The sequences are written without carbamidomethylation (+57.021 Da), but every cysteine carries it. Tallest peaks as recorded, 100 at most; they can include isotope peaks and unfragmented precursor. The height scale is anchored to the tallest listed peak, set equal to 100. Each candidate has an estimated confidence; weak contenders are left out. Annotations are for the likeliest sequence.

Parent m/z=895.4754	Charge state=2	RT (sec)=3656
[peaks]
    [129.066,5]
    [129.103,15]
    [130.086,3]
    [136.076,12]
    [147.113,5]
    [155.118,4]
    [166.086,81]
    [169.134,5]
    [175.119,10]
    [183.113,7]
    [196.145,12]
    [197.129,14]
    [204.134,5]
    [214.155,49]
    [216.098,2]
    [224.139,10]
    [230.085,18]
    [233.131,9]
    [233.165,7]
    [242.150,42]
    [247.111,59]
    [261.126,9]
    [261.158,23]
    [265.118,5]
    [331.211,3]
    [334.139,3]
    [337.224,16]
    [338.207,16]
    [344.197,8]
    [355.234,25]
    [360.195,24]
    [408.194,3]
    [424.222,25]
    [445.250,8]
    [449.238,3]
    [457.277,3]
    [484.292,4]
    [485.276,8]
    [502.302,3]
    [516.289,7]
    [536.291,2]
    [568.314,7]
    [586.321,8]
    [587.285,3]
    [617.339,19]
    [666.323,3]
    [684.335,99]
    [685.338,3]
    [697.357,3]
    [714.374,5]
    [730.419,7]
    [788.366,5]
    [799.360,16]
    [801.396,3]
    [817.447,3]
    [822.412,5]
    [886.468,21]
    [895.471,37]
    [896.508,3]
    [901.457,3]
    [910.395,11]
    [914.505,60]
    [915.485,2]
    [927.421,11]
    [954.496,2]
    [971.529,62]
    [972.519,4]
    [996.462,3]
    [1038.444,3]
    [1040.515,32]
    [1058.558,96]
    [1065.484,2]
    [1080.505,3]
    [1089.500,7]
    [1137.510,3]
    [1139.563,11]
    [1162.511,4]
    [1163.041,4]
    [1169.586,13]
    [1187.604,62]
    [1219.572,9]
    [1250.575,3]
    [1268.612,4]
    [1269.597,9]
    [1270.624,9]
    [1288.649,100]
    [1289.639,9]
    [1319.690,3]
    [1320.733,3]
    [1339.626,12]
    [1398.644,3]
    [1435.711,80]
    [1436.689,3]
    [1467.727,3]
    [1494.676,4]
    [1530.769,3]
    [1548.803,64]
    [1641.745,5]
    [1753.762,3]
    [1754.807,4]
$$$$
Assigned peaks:
y1	175.119
a2	214.155
b2-H2O	224.139
b2	242.150
y3	331.211
b3-H2O	337.224
b3-NH3	338.207
b3	355.234
y4	445.250
y9-NH3++	449.238
b4-H2O	484.292
b4-NH3	485.276
b4	502.302
y5	516.289
b5-NH3	586.321
y6	617.339
b6-H2O	714.374
y7	730.419
y8	817.447
precursor-H2O++	886.468
precursor++	895.471
y9	914.505
y10-NH3	954.496
y10	971.529
y11	1058.558
y12-H2O	1169.586
y12	1187.604
y13-H2O	1270.624
y13	1288.649
y14	1435.711
y15	1548.803
Possible peptides:
- QILFTESGPSLTANGVR [very high]
Mods: none
Formula: C78H128N22O26
Theoretical neutral mass: 1788.9370 Da
Intensity explained: 55%
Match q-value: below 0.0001
Protein: Glucose-methanol-choline oxidoreductase N-terminal domain-containing protein (SMACR_07654, A0A8S8ZCT7)
Location: 257-273
Measured neutral mass: 1788.936 Da
Order taken from the database: Q1-I2, G15-V16
Looks chimeric with: VM(+15.99)LFGEYSGTDKAEVIQDPYYGGK (3+, m/z 895.09): y1 147.113, y2 204.134, b2 247.111, y3 261.158, b3 360.195, y4 424.222, y5 587.285, y6 684.335, y7 799.360, y8 927.421, y11 1268.612

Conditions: Material from Sordaria macrospora was analysed. Mycelium ground in liquid nitrogen, buffer extraction, ethanol precipitation, trypsin or GluC digestion; fractionated peptides on Ultimate 3000 nanoLC with Q Exactive HF, or unfractionated on Orbitrap Fusion Lumos for label-free quantification and PRM; PEAKS searches. Conditions of this sample: strain: R19027 (wild type); genotype: wild type; genome: PRJNA391581; material: mycelium; time: 7 days; medium: BMM liquid medium; method: trypsin digestion, pH 8. Protein cleavage by trypsin.